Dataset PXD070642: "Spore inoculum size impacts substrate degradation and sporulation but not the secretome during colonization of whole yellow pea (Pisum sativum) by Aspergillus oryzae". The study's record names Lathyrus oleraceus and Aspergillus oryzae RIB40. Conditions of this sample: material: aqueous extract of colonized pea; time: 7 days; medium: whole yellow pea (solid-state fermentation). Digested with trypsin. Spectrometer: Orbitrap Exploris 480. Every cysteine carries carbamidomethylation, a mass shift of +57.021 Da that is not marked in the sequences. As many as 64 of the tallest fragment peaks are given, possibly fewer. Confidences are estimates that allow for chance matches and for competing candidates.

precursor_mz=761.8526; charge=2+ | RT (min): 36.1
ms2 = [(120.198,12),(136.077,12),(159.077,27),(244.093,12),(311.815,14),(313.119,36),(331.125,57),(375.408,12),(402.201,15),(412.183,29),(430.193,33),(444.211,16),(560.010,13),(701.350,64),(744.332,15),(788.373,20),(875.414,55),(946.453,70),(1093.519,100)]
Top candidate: SAGDVFASSPAEEQK
Conf.: 99%
Could also be: nothing close
Mods: none; Mass error: -2.7 ppm; Intensity explained: 84%; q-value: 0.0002; Protein: Fumarate reductase (AO090003000831, Q2UKF3); Protein positions: 110-124; Species: Aspergillus oryzae; Observed mass: 1521.691 Da
Peak assignments:
| m/z | ion |
|---|---|
| 1093.519 | y(10) |
| 946.453 | y(9) |
| 701.350 | y(6) |
| 331.125 | b(4) |
| 875.414 | y(8) |
| 313.119 | b(4)-H2O |
| 430.193 | b(5) |
| 412.183 | b(5)-H2O |
| 159.077 | b(2) |
| 788.373 | y(7) |
| 402.201 | a(5) |
| 244.093 | internal-AGD |